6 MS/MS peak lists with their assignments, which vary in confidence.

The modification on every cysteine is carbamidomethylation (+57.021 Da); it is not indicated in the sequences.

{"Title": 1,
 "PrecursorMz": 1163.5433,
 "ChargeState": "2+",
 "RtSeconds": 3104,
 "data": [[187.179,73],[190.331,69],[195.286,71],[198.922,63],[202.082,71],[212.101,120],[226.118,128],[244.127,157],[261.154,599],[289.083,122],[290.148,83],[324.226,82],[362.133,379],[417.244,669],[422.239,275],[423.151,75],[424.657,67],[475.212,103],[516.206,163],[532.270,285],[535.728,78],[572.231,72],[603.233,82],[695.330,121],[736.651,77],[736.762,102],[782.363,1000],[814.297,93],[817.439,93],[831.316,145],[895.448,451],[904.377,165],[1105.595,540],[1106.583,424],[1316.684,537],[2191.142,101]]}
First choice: [+42.0106]-M[+15.9949]YDLNSNNPNPIISYDGVNK
ID confidence: 90%
Modifications: acetylation on the N-terminus and oxidation on M1 | Error: +5.9 ppm | Protein: Target of rapamycin complex subunit LST8 (MLST8, Q9BVC4) | Position in protein: 67-86 | Order not fixed by the main ion series: M1-N8, P9-I12, G17-V18, N19-K20
Assigned peaks:
- 202.082: int(NS)
- 212.101: int(NP)
- 244.127: y_2-NH3
- 261.154: y_2
- 324.226: int(PII)
- 417.244: y_4
- 422.239: int(PNPI)
- 423.151: int(SYDG)
- 532.270: y_5
- 695.330: y_6
- 782.363: y_7
- 895.448: y_8
- 1316.684: y_12

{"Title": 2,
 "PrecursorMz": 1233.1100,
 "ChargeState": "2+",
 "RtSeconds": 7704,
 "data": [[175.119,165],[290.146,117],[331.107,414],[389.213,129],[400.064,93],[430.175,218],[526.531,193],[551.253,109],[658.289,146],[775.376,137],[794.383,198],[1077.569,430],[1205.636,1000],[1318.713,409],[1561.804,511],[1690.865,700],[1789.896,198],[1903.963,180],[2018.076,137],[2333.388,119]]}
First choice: SCTVLNVEGDALGAGLLQNYVDR with an M+1 precursor
ID confidence: 90%
Modifications: only the fixed ones | Protein: Neutral amino acid transporter B(0) (SLC1A5, Q15758) | Position in protein: 466-488 | Order not fixed by the main ion series: S1-L5, G9-A11, G13-A14, G15-L17, Q18-Y20
Assigned peaks:
- 175.119: y_1
- 290.146: y_2
- 331.107: b_3-H2O
- 389.213: y_3
- 430.175: b_4-H2O
- 658.289: b_6-NH3
- 794.383: y_6
- 1077.569: y_9
- 1205.636: y_11
- 1318.713: y_12
- 1561.804: y_15
- 1690.865: y_16
- 1789.896: y_17
- 1903.963: y_18

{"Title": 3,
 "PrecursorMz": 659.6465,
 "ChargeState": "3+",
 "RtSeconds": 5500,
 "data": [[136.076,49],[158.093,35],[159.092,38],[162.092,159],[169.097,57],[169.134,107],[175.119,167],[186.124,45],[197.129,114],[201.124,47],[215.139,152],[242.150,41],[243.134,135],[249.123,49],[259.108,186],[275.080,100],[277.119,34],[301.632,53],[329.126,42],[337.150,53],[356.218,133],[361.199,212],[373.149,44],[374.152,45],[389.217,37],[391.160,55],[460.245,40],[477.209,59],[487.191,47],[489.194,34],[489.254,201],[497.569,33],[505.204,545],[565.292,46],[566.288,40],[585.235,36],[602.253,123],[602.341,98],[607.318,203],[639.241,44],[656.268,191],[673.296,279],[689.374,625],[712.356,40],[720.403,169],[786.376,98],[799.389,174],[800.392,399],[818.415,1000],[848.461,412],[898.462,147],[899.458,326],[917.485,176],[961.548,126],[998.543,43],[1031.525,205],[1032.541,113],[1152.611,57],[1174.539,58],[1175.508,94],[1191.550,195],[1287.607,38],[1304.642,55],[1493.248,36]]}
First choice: [+42.0106]-FSNNPALCNVESIQWR
ID confidence: 99%
Modifications: acetylation on the N-terminus | Error: -1.7 ppm | Protein: Epidermal growth factor receptor (EGFR, P00533) | Position in protein: 150-165 | Order not fixed by the main ion series: F1-S2
Assigned peaks:
- 158.093: y_1-NH3
- 159.092: imm(W)
- 162.092: a_1
- 169.097: int(PA)
- 175.119: y_1
- 201.124: int(SI)
- 242.150: int(IQ)
- 249.123: a_2
- 259.108: b_2-H2O
- 275.080: int(CN)
- 277.119: b_2
- 361.199: y_2
- 373.149: b_3-H2O
- 374.152: int(CNV)
- 391.160: b_3
- 477.209: a_4
- 487.191: b_4-H2O
- 489.254: y_3
- 505.204: b_4
- 585.235: b_5-NH3
- 602.253: b_5
- 602.341: y_4
- 656.268: b_6-NH3
- 673.296: b_6
- 689.374: y_5
- 786.376: b_7
- 818.415: y_6
- 917.485: y_7
- 1031.525: y_8
- 1174.539: y_9-NH3
- 1191.550: y_9
- 1287.607: y_10-NH3
- 1304.642: y_10

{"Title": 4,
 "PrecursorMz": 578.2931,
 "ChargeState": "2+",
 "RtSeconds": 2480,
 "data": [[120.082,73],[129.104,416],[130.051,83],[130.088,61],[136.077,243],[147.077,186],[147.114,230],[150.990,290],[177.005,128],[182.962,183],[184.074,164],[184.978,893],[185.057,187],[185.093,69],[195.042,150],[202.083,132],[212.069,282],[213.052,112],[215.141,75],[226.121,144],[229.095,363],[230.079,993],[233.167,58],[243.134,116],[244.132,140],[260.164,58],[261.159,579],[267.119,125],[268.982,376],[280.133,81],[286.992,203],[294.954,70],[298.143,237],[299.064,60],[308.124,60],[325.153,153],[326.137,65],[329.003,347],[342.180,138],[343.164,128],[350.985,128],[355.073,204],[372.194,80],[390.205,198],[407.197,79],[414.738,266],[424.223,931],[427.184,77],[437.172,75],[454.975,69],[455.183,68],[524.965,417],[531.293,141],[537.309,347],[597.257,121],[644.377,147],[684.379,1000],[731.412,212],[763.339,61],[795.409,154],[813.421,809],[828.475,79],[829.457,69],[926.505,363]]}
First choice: N[+0.9840]NLEFIYNK
ID confidence: 50%
Could also be: NN[+0.9840]LEFIYNK (50%)
Localization is not certain.
Protein: Dolichyl-diphosphooligosaccharide--protein glycosyltransferase subunit TUSC3 (TUSC3, Q13454) | Position in protein: 220-228
Assigned peaks for the leading candidate:
- 120.082: imm(F)
- 129.104: y_1-H2O
- 130.088: y_1-NH3
- 136.077: imm(Y)
- 147.114: y_1
- 202.083: a_2
- 212.069: b_2-H2O
- 213.052: b_2-NH3
- 215.141: int(LE-CO)
- 230.079: b_2
- 243.134: int(LE)
- 244.132: y_2-NH3
- 261.159: y_2
- 325.153: b_3-H2O
- 326.137: b_3-NH3
- 343.164: b_3
- 372.194: int(LEF-H2O)
- 390.205: int(LEF)
- 407.197: y_3-NH3
- 424.223: y_3
- 455.183: b_4-NH3
- 537.309: y_4
- 684.379: y_5
- 795.409: y_6-H2O
- 813.421: y_6
- 926.505: y_7

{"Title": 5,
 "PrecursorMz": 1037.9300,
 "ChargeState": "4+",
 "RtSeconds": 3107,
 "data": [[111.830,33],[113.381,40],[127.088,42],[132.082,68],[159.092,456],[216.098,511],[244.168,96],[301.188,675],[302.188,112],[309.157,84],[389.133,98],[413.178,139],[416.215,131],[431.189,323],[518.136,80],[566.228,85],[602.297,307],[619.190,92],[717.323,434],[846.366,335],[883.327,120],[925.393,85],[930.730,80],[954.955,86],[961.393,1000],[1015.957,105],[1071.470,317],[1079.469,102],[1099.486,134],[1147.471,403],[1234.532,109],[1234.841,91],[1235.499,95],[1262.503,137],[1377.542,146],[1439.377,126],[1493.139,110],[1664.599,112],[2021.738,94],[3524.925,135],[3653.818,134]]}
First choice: NTNTPNNWDTAFGHPQAYQGPATGDDDDWDEDWDGPK with an M+1 precursor
ID confidence: 30%
Could also be: NTNTPNN[+0.9840]WDTAFGHPQAYQGPATGDDDDWDEDWDGPK (15%); NTNTPN[+0.9840]NWDTAFGHPQAYQGPATGDDDDWDEDWDGPK (15%); NTNTPNNWDTAFGHPQAYQ[+0.9840]GPATGDDDDWDEDWDGPK (15%)
Assigned peaks for the leading candidate:
- 159.092: imm(W)
- 216.098: b_2
- 244.168: y_2
- 301.188: y_3
- 389.133: int(TGDD)
- 413.178: b_4-H2O
- 416.215: y_4
- 431.189: b_4
- 602.297: y_5
- 717.323: y_6
- 846.366: y_7
- 883.327: y_15^2+
- 925.393: b_8-NH3
- 961.393: y_8
- 1079.469: b_19^2+
- 1099.486: b_20-NH3^2+
- 1147.471: y_9
- 1262.503: y_10
- 1377.542: y_11
- 1664.599: y_14

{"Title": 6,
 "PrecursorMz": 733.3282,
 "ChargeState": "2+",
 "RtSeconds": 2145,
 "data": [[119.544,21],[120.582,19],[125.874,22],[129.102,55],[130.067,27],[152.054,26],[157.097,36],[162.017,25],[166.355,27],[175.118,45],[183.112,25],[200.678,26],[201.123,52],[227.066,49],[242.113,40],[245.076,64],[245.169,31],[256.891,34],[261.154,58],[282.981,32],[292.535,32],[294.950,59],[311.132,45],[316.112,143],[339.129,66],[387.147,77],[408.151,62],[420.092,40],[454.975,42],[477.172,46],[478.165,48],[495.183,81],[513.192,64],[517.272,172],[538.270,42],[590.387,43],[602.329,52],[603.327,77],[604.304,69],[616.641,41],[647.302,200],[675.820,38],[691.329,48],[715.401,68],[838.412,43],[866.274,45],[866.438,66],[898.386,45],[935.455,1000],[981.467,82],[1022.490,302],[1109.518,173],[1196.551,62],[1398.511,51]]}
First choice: N[+0.9840]GPSSSPFSSPASSR
ID confidence: 99%
Modifications: deamidation on N1 | Error: -4.3 ppm | Order not fixed by the main ion series: P11-S14
Assigned peaks:
- 175.118: y_1
- 242.113: a_3
- 339.129: b_4-H2O
- 513.192: b_6-H2O
- 517.272: y_5
- 604.304: y_6
- 647.302: y_13^2+
- 675.820: y_14^2+
- 691.329: y_7
- 838.412: y_8
- 935.455: y_9
- 1022.490: y_10
- 1109.518: y_11
- 1196.551: y_12

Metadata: Taxonomy: Homo sapiens. Proteins were cut into peptides with trypsin. Fragmentation = HCD.